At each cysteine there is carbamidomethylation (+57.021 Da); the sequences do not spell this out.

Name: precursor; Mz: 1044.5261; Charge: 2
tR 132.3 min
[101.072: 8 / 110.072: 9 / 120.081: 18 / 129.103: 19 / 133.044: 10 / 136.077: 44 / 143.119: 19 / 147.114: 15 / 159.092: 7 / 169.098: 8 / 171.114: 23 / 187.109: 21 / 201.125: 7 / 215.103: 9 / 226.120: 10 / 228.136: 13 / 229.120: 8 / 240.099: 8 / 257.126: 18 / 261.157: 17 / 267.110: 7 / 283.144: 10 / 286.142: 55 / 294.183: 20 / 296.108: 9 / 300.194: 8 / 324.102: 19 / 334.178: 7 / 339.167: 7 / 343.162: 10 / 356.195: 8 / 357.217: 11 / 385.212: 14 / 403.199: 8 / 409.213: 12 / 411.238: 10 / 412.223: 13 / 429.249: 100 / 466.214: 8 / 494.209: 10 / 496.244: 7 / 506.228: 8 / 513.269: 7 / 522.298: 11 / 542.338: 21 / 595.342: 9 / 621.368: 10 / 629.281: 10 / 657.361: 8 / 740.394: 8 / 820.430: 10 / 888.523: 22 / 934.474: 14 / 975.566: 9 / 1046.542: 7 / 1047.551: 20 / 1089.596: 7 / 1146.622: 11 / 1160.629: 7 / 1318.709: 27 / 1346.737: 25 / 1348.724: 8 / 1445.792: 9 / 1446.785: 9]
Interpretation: LGYCYIGTANSPGLVIDFK (confidence 90%)
Intensity explained: 32%
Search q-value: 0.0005
Source protein: Mitochondrial 54S ribosomal protein MRPL1 (CAALFM_C500030WA, A0A1D8PMT8)
Position in protein: 251-269
Species: Candida albicans
What each peak is:
imm F: 120.08
y1-H2O: 129.10
imm C(cam): 133.04
imm Y: 136.08
a2: 143.12
y1: 147.11
b2: 171.11
y2: 294.18
b3: 334.18
y3: 409.21
a4: 466.21
b4: 494.21
y4: 522.30
y5: 621.37
y8: 888.52
y9: 975.57
y10: 1089.60
y11: 1160.63
y13: 1318.71

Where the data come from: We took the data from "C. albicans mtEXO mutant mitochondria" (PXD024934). Taxon: Candida albicans. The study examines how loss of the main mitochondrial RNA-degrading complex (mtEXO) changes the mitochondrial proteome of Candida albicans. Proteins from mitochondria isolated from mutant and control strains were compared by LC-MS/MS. Sample details: material: isolated mitochondria; extract: FASP trypsin digest. The proteins underwent trypsin digestion. Measured on LTQ Orbitrap Elite (HCD).